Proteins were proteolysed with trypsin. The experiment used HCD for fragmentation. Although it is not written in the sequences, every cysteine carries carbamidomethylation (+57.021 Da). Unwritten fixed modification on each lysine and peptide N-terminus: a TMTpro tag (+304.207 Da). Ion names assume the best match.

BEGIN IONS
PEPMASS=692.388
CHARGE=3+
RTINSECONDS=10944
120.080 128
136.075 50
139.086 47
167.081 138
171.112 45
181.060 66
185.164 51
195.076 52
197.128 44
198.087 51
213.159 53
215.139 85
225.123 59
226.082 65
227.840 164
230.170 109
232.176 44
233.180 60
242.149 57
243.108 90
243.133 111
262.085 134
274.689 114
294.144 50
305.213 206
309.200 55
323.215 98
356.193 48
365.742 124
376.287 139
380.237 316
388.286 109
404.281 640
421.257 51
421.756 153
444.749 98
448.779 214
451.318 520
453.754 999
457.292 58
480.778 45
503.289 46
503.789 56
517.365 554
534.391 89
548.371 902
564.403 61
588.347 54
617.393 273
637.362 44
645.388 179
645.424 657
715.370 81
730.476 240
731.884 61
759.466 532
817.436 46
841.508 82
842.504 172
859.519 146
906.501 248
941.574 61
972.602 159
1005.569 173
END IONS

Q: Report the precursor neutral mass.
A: 2074.142 Da, which is the difference m/z − 1.00728 multiplied by 3.

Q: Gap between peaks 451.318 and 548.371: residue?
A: It works out to 97.053, which fits proline (P) (residue mass 97.053).

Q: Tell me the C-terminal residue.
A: Lysine, written K.

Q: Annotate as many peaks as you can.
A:
y1	451.318
y2	548.371
y2^2	274.689
y3	715.370
b1	404.281
b2	517.365
b3	645.424
b4	759.466
b5	906.501
b6	1005.569
y3-H3PO4	617.393
y3-H3PO4^2	309.200
y4-H3PO4	730.476
y4-H3PO4^2	365.742
y5-H3PO4	859.519
y6-H3PO4	972.602
b5-CH4SO	842.504
b6-CH4SO	941.574
a1	376.287
internal VL-CO	185.164
internal VL	213.159
internal LE-CO	215.139
internal LE-H2O	225.123
internal LQ	242.149
internal QN	243.108
internal LE	243.133
internal NM[+15.9949]	262.085
internal LQN	356.193
tag ion	305.213

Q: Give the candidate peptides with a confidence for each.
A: {"VLQNM[+15.9949]VLELS[+79.9663]PK": "99%"}

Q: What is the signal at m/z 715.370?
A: m/z 715.370 is due to y3, that is, the last 3 residues (SPK), charge 1+.

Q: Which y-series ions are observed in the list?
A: y1, y2 and y3.

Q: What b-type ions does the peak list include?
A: b1, b2, b3, b4, b5 and b6.

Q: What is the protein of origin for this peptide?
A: Nesprin-2 (SYNE2, Q8WXH0), residues 3136 to 3147.